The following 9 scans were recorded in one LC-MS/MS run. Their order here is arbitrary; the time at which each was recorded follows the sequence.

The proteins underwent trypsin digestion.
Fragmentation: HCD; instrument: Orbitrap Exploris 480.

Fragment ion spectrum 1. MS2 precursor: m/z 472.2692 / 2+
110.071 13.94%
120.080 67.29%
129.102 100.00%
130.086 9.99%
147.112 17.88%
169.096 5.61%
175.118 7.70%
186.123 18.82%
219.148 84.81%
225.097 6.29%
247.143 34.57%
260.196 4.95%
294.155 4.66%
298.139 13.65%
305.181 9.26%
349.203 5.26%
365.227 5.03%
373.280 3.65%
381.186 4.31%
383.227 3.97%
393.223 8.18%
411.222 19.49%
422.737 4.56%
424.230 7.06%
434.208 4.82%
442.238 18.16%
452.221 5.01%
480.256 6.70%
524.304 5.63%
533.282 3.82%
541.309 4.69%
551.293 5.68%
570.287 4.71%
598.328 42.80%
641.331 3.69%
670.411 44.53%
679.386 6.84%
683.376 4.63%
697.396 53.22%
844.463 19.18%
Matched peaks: [(147.112, "y1 +K"), (305.181, "y3 +SA"), (442.238, "y4 +H"), (541.309, "y5 +V"), (598.328, "y6 +G"), (697.396, "y7 +V"), (349.203, "y7(2+)"), (844.463, "y8 +F"), (422.737, "y8(2+)"), (247.143, "b2 +VF"), (129.102, "y1-18"), (130.086, "y1-17"), (424.230, "y4-18"), (679.386, "y7-18"), (219.148, "a2"), (225.097, "internal HS"), (294.155, "internal GVH"), (381.186, "internal GVHS"), (393.223, "internal VGVH"), (110.071, "immonium H"), (120.080, "immonium F")]
Ranked matches:
1. VFVGVHSAK, 0.99
tR = 18.7 min

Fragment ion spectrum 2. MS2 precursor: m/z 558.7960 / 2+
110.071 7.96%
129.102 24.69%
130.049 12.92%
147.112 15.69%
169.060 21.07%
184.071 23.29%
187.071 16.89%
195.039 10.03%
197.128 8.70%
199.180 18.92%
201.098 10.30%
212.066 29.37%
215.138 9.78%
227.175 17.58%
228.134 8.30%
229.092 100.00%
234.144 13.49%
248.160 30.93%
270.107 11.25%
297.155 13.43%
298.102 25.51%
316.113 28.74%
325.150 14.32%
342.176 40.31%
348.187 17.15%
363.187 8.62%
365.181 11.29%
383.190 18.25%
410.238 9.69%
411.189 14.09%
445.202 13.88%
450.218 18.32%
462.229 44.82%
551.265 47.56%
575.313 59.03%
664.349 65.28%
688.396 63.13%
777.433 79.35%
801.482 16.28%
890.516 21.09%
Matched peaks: [(147.112, "y1 +K"), (234.144, "y2 +S"), (348.187, "y3 +N"), (462.229, "y4 +N"), (575.313, "y5 +I"), (688.396, "y6 +L"), (801.482, "y7 +I"), (187.071, "b2 +EG"), (316.113, "b3 +E"), (129.102, "y1-18"), (445.202, "y4-17"), (169.060, "b2-18"), (298.102, "b3-18"), (411.189, "b4-18"), (342.176, "internal INN")]
Ranked matches:
1. EGEILINNSK, 0.99
tR = 24.7 min

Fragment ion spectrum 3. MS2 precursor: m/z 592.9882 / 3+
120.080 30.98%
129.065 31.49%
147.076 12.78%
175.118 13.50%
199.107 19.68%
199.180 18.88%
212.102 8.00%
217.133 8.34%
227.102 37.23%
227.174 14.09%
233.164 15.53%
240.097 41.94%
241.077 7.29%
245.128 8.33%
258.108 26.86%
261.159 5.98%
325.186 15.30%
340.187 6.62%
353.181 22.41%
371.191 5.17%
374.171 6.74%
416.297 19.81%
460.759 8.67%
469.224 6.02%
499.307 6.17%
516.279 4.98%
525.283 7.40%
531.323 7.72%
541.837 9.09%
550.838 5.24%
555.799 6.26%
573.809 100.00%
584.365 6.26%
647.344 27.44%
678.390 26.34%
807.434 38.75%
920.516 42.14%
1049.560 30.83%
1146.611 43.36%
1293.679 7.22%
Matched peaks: [(175.118, "y1 +R"), (416.297, "y3 +KI"), (531.323, "y4 +D"), (678.390, "y5 +F"), (807.434, "y6 +E"), (920.516, "y7 +I"), (460.759, "y7(2+)"), (1049.560, "y8 +E"), (525.283, "y8(2+)"), (1146.611, "y9 +P"), (573.809, "y9(2+)"), (1293.679, "y10 +F"), (647.344, "y10(2+)"), (258.108, "b2 +EQ"), (371.191, "b3 +I"), (516.279, "y8-18(2+)"), (240.097, "b2-18"), (353.181, "b3-18"), (199.107, "internal PE-28"), (199.180, "internal II-28"), (217.133, "internal FP-28"), (227.102, "internal PE"), (227.174, "internal II"), (233.164, "internal IF-28"), (245.128, "internal FP"), (261.159, "internal IF"), (340.187, "internal PEI"), (374.171, "internal FPE"), (469.224, "internal PEIE"), (120.080, "immonium F")]
Ranked matches:
1. EQIIFPEIEFDKIR, 0.99
tR = 47.5 min

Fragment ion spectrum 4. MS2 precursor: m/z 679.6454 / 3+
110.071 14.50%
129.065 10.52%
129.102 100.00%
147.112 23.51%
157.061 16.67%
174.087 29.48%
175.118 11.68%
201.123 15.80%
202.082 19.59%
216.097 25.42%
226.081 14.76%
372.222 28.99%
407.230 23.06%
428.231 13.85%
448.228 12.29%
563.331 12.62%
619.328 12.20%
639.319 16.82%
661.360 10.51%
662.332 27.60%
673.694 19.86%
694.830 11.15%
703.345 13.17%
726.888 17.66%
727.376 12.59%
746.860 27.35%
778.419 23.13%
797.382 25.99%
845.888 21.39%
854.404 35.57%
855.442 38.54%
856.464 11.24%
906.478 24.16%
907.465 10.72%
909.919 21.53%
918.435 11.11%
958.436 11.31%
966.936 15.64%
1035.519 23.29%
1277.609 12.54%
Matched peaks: [(147.112, "y1 +K"), (407.230, "y3 +PY"), (563.331, "y4 +R"), (778.419, "y6 +SQ"), (906.478, "y7 +Q"), (1035.519, "y8 +E"), (1277.609, "y10 +NQ"), (639.319, "y10(2+)"), (703.345, "y11(2+) +Q"), (746.860, "y12(2+) +S"), (797.382, "y13(2+) +T"), (854.404, "y14(2+) +N"), (918.435, "y15(2+) +Q"), (202.082, "b2 +NS"), (129.102, "y1-18"), (694.830, "y11-17(2+)"), (845.888, "y14-17(2+)"), (909.919, "y15-17(2+)"), (174.087, "a2"), (216.097, "internal SQ")]
Ranked matches:
1. NSQNTSQNQEQSQRPYK, 0.99
tR = 13.4 min

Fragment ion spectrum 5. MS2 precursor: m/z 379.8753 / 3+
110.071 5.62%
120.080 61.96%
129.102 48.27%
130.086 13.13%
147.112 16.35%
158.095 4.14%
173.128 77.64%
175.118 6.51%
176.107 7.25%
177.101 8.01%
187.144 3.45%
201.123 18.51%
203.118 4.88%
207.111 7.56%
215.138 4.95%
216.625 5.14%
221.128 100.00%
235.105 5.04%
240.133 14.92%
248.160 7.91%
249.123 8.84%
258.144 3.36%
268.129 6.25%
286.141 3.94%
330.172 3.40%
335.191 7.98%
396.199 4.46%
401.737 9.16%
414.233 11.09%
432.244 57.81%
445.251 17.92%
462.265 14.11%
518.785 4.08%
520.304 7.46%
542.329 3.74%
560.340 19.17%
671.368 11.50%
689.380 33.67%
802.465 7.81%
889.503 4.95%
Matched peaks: [(147.112, "y1 +K"), (248.160, "y2 +T"), (335.191, "y3 +S"), (432.244, "y4 +P"), (216.625, "y4(2+)"), (560.340, "y5 +K"), (689.380, "y6 +E"), (802.465, "y7 +L"), (401.737, "y7(2+)"), (889.503, "y8 +S"), (445.251, "y8(2+)"), (518.785, "y9(2+) +F"), (249.123, "b2 +TF"), (129.102, "y1-18"), (130.086, "y1-17"), (414.233, "y4-18"), (542.329, "y5-18"), (671.368, "y6-18"), (221.128, "a2"), (173.128, "internal SL-28"), (201.123, "internal SL"), (207.111, "internal FS-28"), (235.105, "internal FS"), (240.133, "internal EK-18"), (258.144, "internal EK"), (268.129, "internal PST-18"), (286.141, "internal PST"), (120.080, "immonium F")]
Ranked matches:
1. TFSLEKPSTK, 0.99
tR = 23.4 min

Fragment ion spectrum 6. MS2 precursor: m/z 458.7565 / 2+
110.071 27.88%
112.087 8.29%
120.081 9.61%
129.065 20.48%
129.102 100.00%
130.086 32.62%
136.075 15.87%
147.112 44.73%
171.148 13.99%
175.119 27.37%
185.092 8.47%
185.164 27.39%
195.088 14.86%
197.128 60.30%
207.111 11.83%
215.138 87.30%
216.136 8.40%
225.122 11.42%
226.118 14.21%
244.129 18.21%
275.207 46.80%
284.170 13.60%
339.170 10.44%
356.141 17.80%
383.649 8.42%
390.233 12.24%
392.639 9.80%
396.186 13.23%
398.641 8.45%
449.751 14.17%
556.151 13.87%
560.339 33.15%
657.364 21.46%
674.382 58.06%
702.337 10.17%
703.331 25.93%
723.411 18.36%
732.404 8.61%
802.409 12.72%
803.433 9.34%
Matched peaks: [(147.112, "y1 +K"), (275.207, "y2 +K"), (390.233, "y3 +D"), (560.339, "y5 +GL"), (674.382, "y6 +N"), (129.102, "y1-18"), (130.086, "y1-17"), (225.122, "b2-18"), (339.170, "b3-18"), (396.186, "b4-18"), (215.138, "a2"), (449.751, "prec-18(2+)"), (244.129, "internal DK")]
Ranked matches:
1. EINGLDKK, 0.99
tR = 13.8 min

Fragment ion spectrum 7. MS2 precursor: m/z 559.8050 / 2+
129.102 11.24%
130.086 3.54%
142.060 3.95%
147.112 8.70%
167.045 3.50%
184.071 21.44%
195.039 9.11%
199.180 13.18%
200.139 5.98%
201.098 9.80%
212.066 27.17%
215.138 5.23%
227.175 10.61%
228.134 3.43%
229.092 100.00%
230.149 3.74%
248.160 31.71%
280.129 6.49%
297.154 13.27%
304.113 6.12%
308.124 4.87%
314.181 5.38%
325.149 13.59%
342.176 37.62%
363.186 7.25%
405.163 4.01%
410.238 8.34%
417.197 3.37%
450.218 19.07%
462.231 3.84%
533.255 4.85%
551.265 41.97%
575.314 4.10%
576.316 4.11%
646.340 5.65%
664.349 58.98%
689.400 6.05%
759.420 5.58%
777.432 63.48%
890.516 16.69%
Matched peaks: [(147.112, "y1 +K"), (248.160, "y2 +T"), (363.186, "y3 +D"), (450.218, "y4 +S"), (551.265, "y5 +T"), (664.349, "y6 +I"), (777.432, "y7 +I"), (890.516, "y8 +I"), (229.092, "b2 +NN"), (342.176, "b3 +I"), (129.102, "y1-18"), (130.086, "y1-17"), (230.149, "y2-18"), (533.255, "y5-18"), (646.340, "y6-18"), (759.420, "y7-18"), (212.066, "b2-17"), (325.149, "b3-17"), (201.098, "a2"), (314.181, "a3"), (199.180, "internal II-28"), (200.139, "internal NI-28"), (215.138, "internal IT"), (227.175, "internal II"), (228.134, "internal NI"), (304.113, "internal TSD"), (405.163, "internal TSDT"), (417.197, "internal ITSD")]
Ranked matches:
1. NNIIITSDTK, 0.99
tR = 24.6 min

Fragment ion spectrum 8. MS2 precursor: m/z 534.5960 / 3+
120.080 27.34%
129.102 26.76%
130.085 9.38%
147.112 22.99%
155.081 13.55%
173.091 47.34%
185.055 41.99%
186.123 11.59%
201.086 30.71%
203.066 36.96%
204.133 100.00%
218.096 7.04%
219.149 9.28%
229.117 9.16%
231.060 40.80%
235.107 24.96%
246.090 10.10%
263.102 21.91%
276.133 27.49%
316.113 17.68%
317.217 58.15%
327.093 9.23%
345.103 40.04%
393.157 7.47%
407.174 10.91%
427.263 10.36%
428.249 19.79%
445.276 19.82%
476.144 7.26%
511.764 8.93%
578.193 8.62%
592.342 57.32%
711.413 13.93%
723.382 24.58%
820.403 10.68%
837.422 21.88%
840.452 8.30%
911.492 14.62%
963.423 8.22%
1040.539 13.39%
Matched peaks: [(147.112, "y1 +K"), (204.133, "y2 +G"), (317.217, "y3 +I"), (711.413, "y7"), (840.452, "y8 +E"), (911.492, "y9 +A"), (1040.539, "y10 +E"), (201.086, "b2 +AE"), (316.113, "b3 +D"), (129.102, "y1-18"), (130.085, "y1-17"), (186.123, "y2-18"), (511.764, "y10-18(2+)"), (173.091, "a2"), (229.117, "internal VE"), (235.107, "internal DF-28"), (263.102, "internal DF"), (120.080, "immonium F")]
Ranked matches:
1. AEDFVEAEGSHIIGK, 0.99
tR = 33.8 min

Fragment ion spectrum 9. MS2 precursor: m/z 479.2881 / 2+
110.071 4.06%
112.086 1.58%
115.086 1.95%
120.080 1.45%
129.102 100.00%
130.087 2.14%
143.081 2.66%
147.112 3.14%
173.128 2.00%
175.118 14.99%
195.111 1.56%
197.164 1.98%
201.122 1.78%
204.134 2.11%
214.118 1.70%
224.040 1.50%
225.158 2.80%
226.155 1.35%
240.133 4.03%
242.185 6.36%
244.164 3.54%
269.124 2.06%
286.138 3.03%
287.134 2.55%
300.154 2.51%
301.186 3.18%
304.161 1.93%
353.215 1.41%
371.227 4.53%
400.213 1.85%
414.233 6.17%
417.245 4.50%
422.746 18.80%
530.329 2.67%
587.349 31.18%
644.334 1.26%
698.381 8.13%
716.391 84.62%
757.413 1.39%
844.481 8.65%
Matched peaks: [(175.118, "y1 +R"), (304.161, "y2 +E"), (417.245, "y3 +I"), (530.329, "y4 +L"), (587.349, "y5 +G"), (716.391, "y6 +E"), (844.481, "y7 +K"), (422.746, "y7(2+)"), (242.185, "b2 +LK"), (371.227, "b3 +E"), (287.134, "y2-17"), (400.213, "y3-17"), (698.381, "y6-18"), (414.233, "y7-17(2+)"), (225.158, "b2-17"), (353.215, "b3-18"), (300.154, "internal EGL"), (112.086, "immonium R-17")]
Ranked matches:
1. LKEGLIER, 0.99
tR = 20.8 min